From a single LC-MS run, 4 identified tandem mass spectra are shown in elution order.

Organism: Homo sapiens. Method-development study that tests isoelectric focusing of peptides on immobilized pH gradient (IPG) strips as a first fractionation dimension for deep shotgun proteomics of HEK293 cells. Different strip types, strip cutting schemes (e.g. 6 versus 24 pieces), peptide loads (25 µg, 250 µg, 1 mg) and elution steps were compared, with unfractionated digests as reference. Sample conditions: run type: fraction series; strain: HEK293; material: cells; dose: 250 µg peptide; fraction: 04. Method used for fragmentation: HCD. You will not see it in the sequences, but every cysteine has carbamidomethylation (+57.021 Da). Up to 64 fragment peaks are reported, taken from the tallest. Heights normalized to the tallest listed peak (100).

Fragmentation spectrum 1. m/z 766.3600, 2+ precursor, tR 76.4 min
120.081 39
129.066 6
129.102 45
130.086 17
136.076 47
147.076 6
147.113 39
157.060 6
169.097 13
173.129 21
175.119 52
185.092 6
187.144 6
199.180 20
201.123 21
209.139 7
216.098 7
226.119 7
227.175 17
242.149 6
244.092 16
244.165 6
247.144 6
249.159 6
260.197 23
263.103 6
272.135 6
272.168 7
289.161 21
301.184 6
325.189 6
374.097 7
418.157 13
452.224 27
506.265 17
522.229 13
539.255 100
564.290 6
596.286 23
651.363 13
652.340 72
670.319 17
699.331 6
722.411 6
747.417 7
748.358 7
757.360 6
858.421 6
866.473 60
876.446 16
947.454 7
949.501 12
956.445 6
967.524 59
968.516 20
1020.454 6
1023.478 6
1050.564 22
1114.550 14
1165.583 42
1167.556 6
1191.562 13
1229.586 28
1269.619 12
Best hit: SSQDM(ox)TTLLSYNR
Match probability: 90%
Taxon: Homo sapiens
Order not fixed by the main ion series: S1-Q3, T7-L8
Marked peaks:
120.081 39 none
129.066 6 none
129.102 45 none
130.086 17 none
136.076 47 immonium Y
147.076 6 a2
147.113 39 none
157.060 6 b2-H2O
169.097 13 none
173.129 21 internal-LS-CO
175.119 52 y1
185.092 6 none
187.144 6 none
199.180 20 internal-LL-CO
201.123 21 internal-LS
209.139 7 none
216.098 7 internal-SQ
226.119 7 none
227.175 17 internal-LL
242.149 6 none
244.092 16 internal-QD
244.165 6 none
247.144 6 none
249.159 6 none
260.197 23 none
263.103 6 none
272.135 6 y2-NH3
272.168 7 none
289.161 21 y2
301.184 6 none
325.189 6 none
374.097 7 none
418.157 13 b4
452.224 27 y3
506.265 17 none
522.229 13 y4-NH3
539.255 100 y4
564.290 6 none
596.286 23 none
651.363 13 none
652.340 72 y5
670.319 17 y11-H2O++
699.331 6 none
722.411 6 none
747.417 7 y6-H2O
748.358 7 none
757.360 6 precursor-H2O++
858.421 6 none
866.473 60 y7
876.446 16 none
947.454 7 none
949.501 12 y8-H2O
956.445 6 none
967.524 59 y8
968.516 20 none
1020.454 6 none
1023.478 6 none
1050.564 22 none
1114.550 14 y9
1165.583 42 y10-CH4SO
1167.556 6 none
1191.562 13 none
1229.586 28 y10
1269.619 12 none

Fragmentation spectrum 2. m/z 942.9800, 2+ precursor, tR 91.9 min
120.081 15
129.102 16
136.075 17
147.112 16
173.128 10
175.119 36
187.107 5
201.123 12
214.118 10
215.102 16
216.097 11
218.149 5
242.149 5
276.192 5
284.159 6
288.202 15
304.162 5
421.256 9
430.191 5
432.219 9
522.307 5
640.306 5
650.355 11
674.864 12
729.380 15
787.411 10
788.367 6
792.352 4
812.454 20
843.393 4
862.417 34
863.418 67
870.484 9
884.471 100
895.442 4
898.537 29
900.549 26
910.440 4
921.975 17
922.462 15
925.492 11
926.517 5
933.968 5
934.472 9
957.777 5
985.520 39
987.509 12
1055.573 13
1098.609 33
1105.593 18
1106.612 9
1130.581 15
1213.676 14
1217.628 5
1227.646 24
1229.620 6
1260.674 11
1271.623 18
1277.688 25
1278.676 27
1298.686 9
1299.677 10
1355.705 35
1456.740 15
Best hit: VDVNTGAELTPHQTFVR selected as M+1
Match probability: 90%
Taxon: Homo sapiens
Order not fixed by the main ion series: V1-D2, V3-N4, F15-V16
Marked peaks:
120.081 15 immonium F
129.102 16 none
136.075 17 none
147.112 16 none
173.128 10 none
175.119 36 y1
187.107 5 a2
201.123 12 none
214.118 10 none
215.102 16 b2
216.097 11 none
218.149 5 none
242.149 5 none
276.192 5 none
284.159 6 none
288.202 15 none
304.162 5 none
421.256 9 y3
430.191 5 internal-DVNT
432.219 9 none
522.307 5 y4
640.306 5 none
650.355 11 y5
674.864 12 none
729.380 15 none
787.411 10 y6
788.367 6 none
792.352 4 none
812.454 20 none
843.393 4 none
862.417 34 none
863.418 67 none
870.484 9 none
884.471 100 y7
895.442 4 none
898.537 29 none
900.549 26 none
910.440 4 none
921.975 17 none
922.462 15 none
925.492 11 none
926.517 5 none
933.968 5 precursor-NH3++
934.472 9 precursor-NH3++ M+1
957.777 5 none
985.520 39 y8
987.509 12 none
1055.573 13 none
1098.609 33 y9
1105.593 18 none
1106.612 9 none
1130.581 15 none
1213.676 14 none
1217.628 5 none
1227.646 24 y10
1229.620 6 none
1260.674 11 none
1271.623 18 none
1277.688 25 none
1278.676 27 none
1298.686 9 y11
1299.677 10 none
1355.705 35 y12
1456.740 15 y13

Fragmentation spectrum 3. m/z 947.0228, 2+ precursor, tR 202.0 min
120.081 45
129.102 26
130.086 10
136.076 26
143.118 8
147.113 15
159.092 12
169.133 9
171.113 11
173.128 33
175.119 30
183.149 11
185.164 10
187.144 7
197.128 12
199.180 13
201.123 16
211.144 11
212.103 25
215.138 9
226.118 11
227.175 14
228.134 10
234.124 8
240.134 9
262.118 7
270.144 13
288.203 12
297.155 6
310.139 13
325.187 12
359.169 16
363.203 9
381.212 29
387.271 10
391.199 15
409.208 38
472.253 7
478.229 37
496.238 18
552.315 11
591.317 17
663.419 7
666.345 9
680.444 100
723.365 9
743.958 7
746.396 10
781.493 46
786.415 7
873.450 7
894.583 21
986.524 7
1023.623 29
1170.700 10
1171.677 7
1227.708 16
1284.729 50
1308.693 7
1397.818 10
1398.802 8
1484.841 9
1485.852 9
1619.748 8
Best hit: (pyro)-QPTVSLGGFEITPPVVLR
Match probability: 99%
Taxon: Homo sapiens
Order not fixed by the main ion series: Q1-T3, P13-V15
Marked peaks:
120.081 45 immonium F
129.102 26 none
130.086 10 none
136.076 26 none
143.118 8 internal-LG-CO
147.113 15 none
159.092 12 none
169.133 9 internal-PV-CO
171.113 11 internal-LG
173.128 33 internal-TV-CO
175.119 30 y1
183.149 11 none
185.164 10 none
187.144 7 internal-IT-CO
197.128 12 internal-PV
199.180 13 none
201.123 16 internal-TV
211.144 11 none
212.103 25 none
215.138 9 internal-IT
226.118 11 none
227.175 14 none
228.134 10 internal-LGG
234.124 8 none
240.134 9 none
262.118 7 internal-GGF
270.144 13 none
288.203 12 y2
297.155 6 none
310.139 13 b3
325.187 12 none
359.169 16 none
363.203 9 none
381.212 29 a4
387.271 10 y3
391.199 15 b4-H2O
409.208 38 b4
472.253 7 none
478.229 37 b5-H2O
496.238 18 b5
552.315 11 none
591.317 17 b6-H2O
663.419 7 y6-NH3
666.345 9 b7
680.444 100 y6
723.365 9 b8
743.958 7 none
746.396 10 none
781.493 46 y7
786.415 7 none
873.450 7 none
894.583 21 y8
986.524 7 none
1023.623 29 y9
1170.700 10 none
1171.677 7 none
1227.708 16 y11
1284.729 50 y12
1308.693 7 none
1397.818 10 y13
1398.802 8 none
1484.841 9 y14
1485.852 9 y14 M+1
1619.748 8 none

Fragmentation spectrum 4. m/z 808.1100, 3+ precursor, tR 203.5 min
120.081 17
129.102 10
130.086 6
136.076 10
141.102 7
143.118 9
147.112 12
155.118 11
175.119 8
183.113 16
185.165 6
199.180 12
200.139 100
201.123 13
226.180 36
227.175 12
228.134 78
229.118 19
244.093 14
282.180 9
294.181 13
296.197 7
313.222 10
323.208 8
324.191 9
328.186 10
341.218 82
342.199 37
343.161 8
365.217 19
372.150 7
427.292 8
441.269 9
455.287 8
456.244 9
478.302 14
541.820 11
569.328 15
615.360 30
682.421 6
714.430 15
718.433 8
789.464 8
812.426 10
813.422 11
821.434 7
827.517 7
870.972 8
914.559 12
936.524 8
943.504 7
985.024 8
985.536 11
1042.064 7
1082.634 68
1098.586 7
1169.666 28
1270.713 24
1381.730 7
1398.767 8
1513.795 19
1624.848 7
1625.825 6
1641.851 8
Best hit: NLLLDIVQDQTSPASLVHLAFK
Match probability: 99%
Taxon: Homo sapiens
Order not fixed by the main ion series: N1-L2, P13-S15
Marked peaks:
120.081 17 immonium F
129.102 10 y1-H2O
130.086 6 y1-NH3
136.076 10 none
141.102 7 none
143.118 9 none
147.112 12 y1
155.118 11 none
175.119 8 none
183.113 16 y3++
185.165 6 none
199.180 12 internal-LL-CO
200.139 100 a2
201.123 13 internal-SL
226.180 36 none
227.175 12 internal-LL
228.134 78 b2
229.118 19 internal-LD
244.093 14 internal-QD
282.180 9 none
294.181 13 y2
296.197 7 none
313.222 10 a3
323.208 8 b3-H2O
324.191 9 b3-NH3
328.186 10 internal-DIV
341.218 82 b3
342.199 37 none
343.161 8 internal-VQD
365.217 19 y3
372.150 7 internal-QDQ
427.292 8 none
441.269 9 internal-LDIV
455.287 8 internal-LLLD
456.244 9 internal-DIVQ
478.302 14 y4
541.820 11 y10++
569.328 15 b5
615.360 30 y5
682.421 6 none
714.430 15 y6
718.433 8 none
789.464 8 none
812.426 10 y15-H2O++
813.422 11 none
821.434 7 y15++
827.517 7 y7
870.972 8 y16++
914.559 12 none
936.524 8 none
943.504 7 none
985.024 8 y18++
985.536 11 none
1042.064 7 none
1082.634 68 y10
1098.586 7 none
1169.666 28 y11
1270.713 24 y12
1381.730 7 none
1398.767 8 y13
1513.795 19 y14
1624.848 7 none
1625.825 6 none
1641.851 8 y15